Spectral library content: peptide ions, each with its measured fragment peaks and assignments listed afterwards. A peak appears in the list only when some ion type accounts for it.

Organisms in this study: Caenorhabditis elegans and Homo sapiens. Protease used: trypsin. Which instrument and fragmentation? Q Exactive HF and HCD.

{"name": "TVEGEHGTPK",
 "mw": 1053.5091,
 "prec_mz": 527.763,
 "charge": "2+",
 "m_z": [74.061, 84.045, 84.081, 102.055, 110.072, 129.102, 130.087, 147.113, 173.129, 183.113, 195.088, 201.123, 226.156, 244.166, 384.226, 402.236, 418.699, 427.705, 539.296, 707.350, 725.361, 836.394, 854.400],
 "abundance": [6, 4, 15, 5, 20, 23, 9, 17, 100, 2, 3, 22, 4, 14, 3, 2, 6, 2, 4, 2, 6, 8, 15],
 "annotation": ["a1+", "immonium E-H2O", "immonium K-NH3", "immonium E", "immonium H", "y1-H2O+", "y1-NH3+", "y1+", "a2+", "b2-H2O+", "int. HG", "b2+", "y2-H2O+", "y2+", "y4-H2O+", "y4+", "y8-H2O++", "y8++", "y5+", "y7-H2O+", "y7+", "y8-H2O+", "y8+"]}
Reliability: confident, 99%

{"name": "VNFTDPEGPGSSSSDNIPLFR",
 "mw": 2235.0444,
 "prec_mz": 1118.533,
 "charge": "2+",
 "m_z": [175.119, 186.124, 197.092, 199.108, 200.140, 212.103, 213.087, 214.119, 227.103, 228.134, 234.124, 249.123, 262.117, 284.126, 299.136, 322.186, 343.163, 346.138, 361.187, 364.150, 435.271, 478.192, 515.298, 532.324, 559.253, 577.264, 645.413, 688.844, 717.359, 759.452, 821.391, 830.402, 860.378, 961.518, 1048.544, 1135.573, 1222.606, 1279.627, 1376.674, 1433.703, 1544.732, 1562.748, 1641.778, 1659.795],
 "abundance": [23, 5, 8, 9, 5, 6, 6, 60, 19, 7, 7, 7, 14, 14, 5, 8, 5, 11, 16, 11, 6, 9, 8, 100, 7, 11, 8, 8, 12, 26, 9, 34, 6, 9, 18, 24, 14, 11, 54, 59, 7, 12, 9, 87],
 "annotation": ["y1+", "a2+", "b2-NH3+", "int. PE-CO", "int. NI-CO", "int. GPG", "int. DP", "b2+", "int. PE", "int. NI", "int. NF-CO", "int. FT", "int. NF", "int. PEG", "int. GPGS", "y2+", "int. DNI", "int. FTD-H2O", "b3+", "int. FTD", "y3+", "int. NFTD", "y4-NH3+", "y4+", "b5-H2O+", "b5+", "y5+", "y13++", "y14++", "y6+", "y16-H2O++", "y16++", "b8+", "y8+", "y9+", "y10+", "y11+", "y12+", "y13+", "y14+", "y15-H2O+", "y15+", "y16-H2O+", "y16+"]}
Reliability: confident, 99%

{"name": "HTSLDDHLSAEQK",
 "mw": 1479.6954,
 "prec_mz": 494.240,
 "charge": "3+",
 "m_z": [102.055, 110.072, 129.102, 130.087, 131.082, 141.066, 147.113, 159.076, 173.128, 201.087, 201.123, 211.120, 239.114, 253.092, 257.160, 258.145, 275.170, 394.669, 403.674, 460.218, 503.731, 536.251, 562.284, 594.767, 651.272, 669.283, 675.366],
 "abundance": [7, 100, 32, 14, 4, 4, 20, 7, 4, 5, 6, 4, 18, 5, 8, 17, 6, 5, 14, 4, 5, 4, 12, 3, 10, 14, 6],
 "annotation": ["immonium E", "immonium H", "y1-H2O+", "y1-NH3+", "int. SA-CO", "int. SA-H2O", "y1+", "int. SA", "int. SL-CO", "int. AE", "int. SL", "a2+", "b2+", "int. DH", "y2-H2O+", "y2-NH3+", "y2+", "b7-H2O++", "b7++", "b8++", "b9++", "b5-H2O+", "y5+", "b11-H2O++", "b6-H2O+", "b6+", "y6+"]}
Reliability: confident, 99%